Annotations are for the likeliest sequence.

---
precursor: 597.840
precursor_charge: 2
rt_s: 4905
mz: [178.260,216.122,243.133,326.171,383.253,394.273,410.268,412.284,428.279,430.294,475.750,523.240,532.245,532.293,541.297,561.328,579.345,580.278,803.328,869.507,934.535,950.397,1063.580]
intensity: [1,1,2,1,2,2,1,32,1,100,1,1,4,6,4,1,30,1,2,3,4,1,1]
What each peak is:
mz,ion
869.507,y7
541.297,y9^2
326.171,b3
934.535,b8
1063.580,b9
532.293,b9^2
243.133,y2-H2O
Top candidate: LPDPRELIEI (90%)
PTMs: none | Monoisotopic mass: 1193.6656 Da | Matched intensity: 10% | Bond coverage: 4 of 9 | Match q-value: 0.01 | Protein match: Golgi-specific brefeldin A-resistance guanine nucleotide exchange factor 1 (GBF1, Q92538) | Taxon: Homo sapiens | Order not shown by the fragments: P2-D3, P4-I8

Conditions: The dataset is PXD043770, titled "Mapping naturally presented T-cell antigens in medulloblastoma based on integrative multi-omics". The sample was prepared from Homo sapiens. Sample details: material: brain tumor tissue; clinical group: medulloblastoma; extract: HLA class I immunoprecipitation (W6/32). The peptides were not produced by a protease digestion step. Instrument: Orbitrap Fusion Lumos; fragmentation: CID.